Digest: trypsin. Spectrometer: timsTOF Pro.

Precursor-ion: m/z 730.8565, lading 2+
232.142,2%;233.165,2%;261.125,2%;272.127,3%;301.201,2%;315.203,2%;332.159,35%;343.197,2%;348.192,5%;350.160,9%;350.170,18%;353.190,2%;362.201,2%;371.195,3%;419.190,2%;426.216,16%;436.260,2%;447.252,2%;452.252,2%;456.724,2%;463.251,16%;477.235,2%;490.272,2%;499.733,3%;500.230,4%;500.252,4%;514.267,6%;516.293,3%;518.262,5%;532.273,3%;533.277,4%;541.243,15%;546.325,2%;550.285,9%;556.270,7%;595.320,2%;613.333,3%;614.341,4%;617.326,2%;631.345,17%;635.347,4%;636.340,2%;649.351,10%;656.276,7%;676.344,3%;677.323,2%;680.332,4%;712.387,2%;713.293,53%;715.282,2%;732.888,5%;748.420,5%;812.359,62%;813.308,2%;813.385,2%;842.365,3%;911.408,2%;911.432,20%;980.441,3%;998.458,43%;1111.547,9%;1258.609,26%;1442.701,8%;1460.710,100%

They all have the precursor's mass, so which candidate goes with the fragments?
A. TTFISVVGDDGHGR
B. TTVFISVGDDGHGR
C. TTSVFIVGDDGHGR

A fits best. Ion matches (b and y): 18 for A, 10 for B and 10 for C.

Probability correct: 99%
Peak annotations: prec = 1460.710, y8 = 812.359, y7 = 713.293, y10 = 998.458, b3-H2O = 332.159, y12 = 1258.609, y9 = 911.432, b3 = 350.170, b6-H2O = 631.345, b4 = 463.251, y4 = 426.216, y5 = 541.243, b6 = 649.351, b5 = 550.285, y11 = 1111.547, y11(2+) = 556.270, y6 = 656.276, internal-FIS = 348.192, b7 = 748.420, y13(2+) = 680.332, y10(2+) = 499.733, b5-H2O = 532.273, y10-H2O = 980.441, y2 = 232.142, internal-SVVG = 343.197